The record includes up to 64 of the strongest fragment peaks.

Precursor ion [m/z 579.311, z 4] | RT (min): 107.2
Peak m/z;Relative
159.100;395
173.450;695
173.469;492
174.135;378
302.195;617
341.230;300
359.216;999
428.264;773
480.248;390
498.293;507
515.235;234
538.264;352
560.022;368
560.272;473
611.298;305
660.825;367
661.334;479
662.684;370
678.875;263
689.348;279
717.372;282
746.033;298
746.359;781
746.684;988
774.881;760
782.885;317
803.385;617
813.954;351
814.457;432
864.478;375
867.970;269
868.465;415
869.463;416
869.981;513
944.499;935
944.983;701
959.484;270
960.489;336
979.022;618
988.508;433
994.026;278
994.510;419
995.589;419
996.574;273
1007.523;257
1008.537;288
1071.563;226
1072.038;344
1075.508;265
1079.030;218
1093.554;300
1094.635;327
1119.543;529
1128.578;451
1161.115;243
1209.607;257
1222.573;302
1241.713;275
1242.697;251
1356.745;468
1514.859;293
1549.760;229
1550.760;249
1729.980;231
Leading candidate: RQGLPVVMPVFDRNTC(cam)SIPK
How sure: 0.99
Modifications: carbamidomethylation on C16
Formula: C101H168N30O28S2
Monoisotopic mass: 2313.2086 Da
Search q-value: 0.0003
Residues the ladder does not order: L4-V7, M8-P9, I18-K20
Peak annotations:
ion	m/z
c1	174.135
c2	302.195
z3	341.230
c3	359.216
z4	428.264
z8++	480.248
c9++	498.293
z10++	611.298
z11++	660.825
c12++	678.875
z6	689.348
z13++	774.881
z7	803.385
c14++	813.954
c14++ isotope	814.457
c15++	864.478
c16++	944.499
z8	959.484
z17++	979.022
c9	995.589
z18++	1007.523
z19++	1071.563
c10	1094.635
c11	1241.713
c12	1356.745
z13+H	1549.760
z13+H isotope	1550.760

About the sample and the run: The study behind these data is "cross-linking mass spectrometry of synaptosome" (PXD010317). The sample under study is from Mus musculus. The sample: run type: fraction series; strain: C57BL/6; material: cerebellum; extract: synaptosome fraction; treatment: DSSO cross-linking; fraction: SCX fraction 19. Proteolysis: trypsin. Fragmentation was carried out by ETD, with LTQ Orbitrap Elite as the instrument.